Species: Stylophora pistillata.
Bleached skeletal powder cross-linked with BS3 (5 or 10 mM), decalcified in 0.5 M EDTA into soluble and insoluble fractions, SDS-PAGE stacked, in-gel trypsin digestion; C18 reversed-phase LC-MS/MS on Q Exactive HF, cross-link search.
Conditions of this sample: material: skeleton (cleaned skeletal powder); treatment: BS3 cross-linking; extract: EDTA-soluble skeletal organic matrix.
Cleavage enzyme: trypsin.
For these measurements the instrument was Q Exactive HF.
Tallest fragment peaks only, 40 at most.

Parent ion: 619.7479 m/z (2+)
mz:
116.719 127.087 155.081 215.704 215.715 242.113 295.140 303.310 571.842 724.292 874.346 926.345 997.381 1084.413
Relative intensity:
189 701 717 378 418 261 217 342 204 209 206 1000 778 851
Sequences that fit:
- GPSASDC(+57.02)QTC(+57.02)R, highly likely, 90%
Precursor error: -0.3 ppm; Bond coverage: 4 of 10; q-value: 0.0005; Protein match: Proprotein convertase subtilisin/kexin type 5 (PC6, A0A2B4RZI7); Location: 1002-1012; Taxon: Stylophora pistillata; Neutral mass: 1237.481 Da; Residues whose order the peaks leave open: G1-P2, S5-D6, C7-R11
What each peak is:
- 127.087: a2
- 155.081: b2
- 242.113: b3
- 295.140: b4-H2O
- 724.292: y5
- 926.345: y7
- 997.381: y8
- 1084.413: y9